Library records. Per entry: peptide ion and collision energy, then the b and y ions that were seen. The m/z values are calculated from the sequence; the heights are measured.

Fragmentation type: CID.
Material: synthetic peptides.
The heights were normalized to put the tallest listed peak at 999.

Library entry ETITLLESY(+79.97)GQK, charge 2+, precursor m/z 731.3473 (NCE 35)
275.171 30 y2
332.193 170 y3
344.182 70 b3
396.152 40 y6++
445.229 140 b4
452.694 40 y7++
509.236 30 y8++
558.313 210 b5
559.760 290 y9++
575.223 260 y4
616.302 330 y10++
662.255 639 y5
666.826 559 y11++
671.397 270 b6
791.297 440 y6
800.440 110 b7
887.472 190 b8
904.381 999 y7
1017.465 250 y8
1118.513 270 y9
1130.502 230 b9
1187.523 40 b10
1231.597 50 y10
1315.582 200 b11
1332.645 70 y11

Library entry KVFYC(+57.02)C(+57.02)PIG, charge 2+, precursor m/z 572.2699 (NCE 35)
228.171 25 b2
286.176 111 y3
375.239 111 b3
429.685 25 b6++
446.207 160 y4
478.212 136 b7++
534.754 999 b8++
538.302 148 b4
606.237 99 y5
698.333 160 b5
769.301 123 y6
858.364 222 b6
916.369 173 y7
955.416 12 b7
1015.438 25 y8

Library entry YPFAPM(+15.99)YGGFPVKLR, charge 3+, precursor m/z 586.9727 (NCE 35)
175.119 12 y1
261.123 73 b2
288.203 12 y2
306.713 110 y5++
380.247 24 y6++
408.192 73 b3
408.758 24 y7++
416.298 49 y3
437.269 24 y8++
479.229 122 b4
515.366 37 y4
518.801 24 y9++
576.282 24 b5
592.318 12 y10++
612.419 244 y5
640.845 999 y11++
676.363 244 y12++
723.317 49 b6
749.897 609 y13++
759.488 49 y6
792.900 24 b14++
798.424 244 y14++
816.509 37 y7
873.531 37 y8
943.402 37 b8
1000.423 98 b9
1036.594 12 y9
1147.492 37 b10

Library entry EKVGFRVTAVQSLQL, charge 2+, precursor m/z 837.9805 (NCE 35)
260.160 50 y2
357.213 40 b3
373.245 30 y3
408.740 20 b7++
414.235 20 b4
459.264 10 b8++
460.277 50 y4
494.782 20 b9++
544.317 40 b10++
557.833 10 y10++
561.303 20 b5
588.335 100 y5
608.346 70 b11++
631.367 40 y11++
651.862 100 b12++
659.878 50 y12++
687.404 110 y6
708.404 350 b13++
709.412 60 y13++
717.404 180 b6
758.441 100 y7
772.433 999 b14++
773.459 639 y14++
816.473 180 b7
859.488 50 y8
917.520 80 b8
958.557 40 y9
988.557 140 b9
1087.626 470 b10
1114.658 40 y10
1215.684 240 b11
1261.726 20 y11
1302.716 80 b12
1318.748 110 y12
1415.801 290 b13
1417.816 60 y13

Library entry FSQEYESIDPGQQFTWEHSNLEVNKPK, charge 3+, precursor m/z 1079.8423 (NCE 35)
486.303 10 y4
492.209 40 b4
583.320 20 y10++
585.372 30 y5
655.272 40 b5
714.414 20 y6
740.881 30 y12++
784.315 50 b6
791.405 40 y13++
827.499 20 y7
864.939 70 y14++
871.347 30 b7
928.968 40 y15++
941.541 20 y8
984.431 70 b8
992.997 30 y16++
1021.508 80 y17++
1028.573 30 y9
1070.035 999 y18++
1099.458 80 b9
1127.548 789 y19++
1165.632 30 y10
1184.090 220 y20++
1227.606 500 y21++
1292.127 320 y22++
1294.675 30 y11
1373.659 260 y23++
1376.612 10 b23++
1438.180 110 y24++
1497.681 10 b25++

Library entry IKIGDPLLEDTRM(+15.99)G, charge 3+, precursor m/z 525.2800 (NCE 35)
206.650 10 b4++
223.075 40 y2
242.186 80 b2
298.129 40 y5++
312.689 30 b6++
355.270 190 b3
362.650 160 y6++
369.231 360 b7++
379.176 100 y3
412.292 180 b4
419.192 749 y7++
425.773 999 b8++
475.734 240 y8++
480.223 270 y4
490.295 749 b9++
547.808 270 b10++
581.774 30 y10++
595.250 659 y5
598.332 180 b11++
610.285 70 y11++
624.372 140 b6
666.827 420 y12++
676.383 210 b12++
724.293 769 y6
730.874 70 y13++
737.456 549 b7
749.900 50 b13++
837.377 270 y7
850.540 210 b8
979.582 20 b9

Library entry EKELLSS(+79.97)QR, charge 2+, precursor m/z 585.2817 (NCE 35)
175.119 90 y1
258.145 220 b2
279.108 10 y4++
303.178 649 y2
307.181 40 b5++
350.697 160 b6++
387.187 260 b3
392.192 50 y6++
434.197 20 b7++
456.713 330 y7++
470.176 679 y3
498.226 100 b8++
500.271 420 b4
520.760 819 y8++
557.208 999 y4
613.356 589 b5
670.292 609 y5
700.388 150 b6
783.376 230 y6
867.386 40 b7
912.419 210 y7
995.445 70 b8

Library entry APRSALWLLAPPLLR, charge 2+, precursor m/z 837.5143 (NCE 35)
325.198 50 b3
391.719 10 b7++
412.230 30 b4
448.261 40 b8++
483.267 30 b5
498.340 50 y4
504.803 10 b9++
540.322 20 b10++
588.848 20 b11++
595.393 549 y5
596.352 240 b6
637.374 10 b12++
666.430 280 y6
693.916 20 b13++
750.458 20 b14++
753.469 500 y13++
779.514 300 y7
782.431 80 b7
801.996 60 y14++
892.598 200 y8
895.515 90 b8
1008.599 230 b9
1078.677 250 y9
1079.636 999 b10
1176.689 20 b11
1191.761 110 y10
1262.798 110 y11
1349.830 310 y12
1386.826 50 b13
1499.910 260 b14

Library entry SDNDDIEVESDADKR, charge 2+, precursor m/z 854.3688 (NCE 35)
303.214 460 y2
317.109 10 b3
418.241 30 y3
432.136 80 b4
460.228 40 y8++
489.278 170 y4
524.749 20 y9++
547.163 190 b5
581.291 120 y10++
604.305 100 y5
638.804 350 y11++
660.247 120 b6
691.337 529 y6
696.318 120 y12++
753.339 999 y13++
789.290 140 b7
810.853 50 y14++
820.380 779 y7
888.358 110 b8
919.448 659 y8
1017.401 110 b9
1048.491 829 y9
1104.433 10 b10
1161.575 350 y10
1219.460 60 b11
1276.602 110 y11
1290.497 20 b12
1391.629 30 y12
1405.524 230 b13
1505.671 20 y13
1533.619 10 b14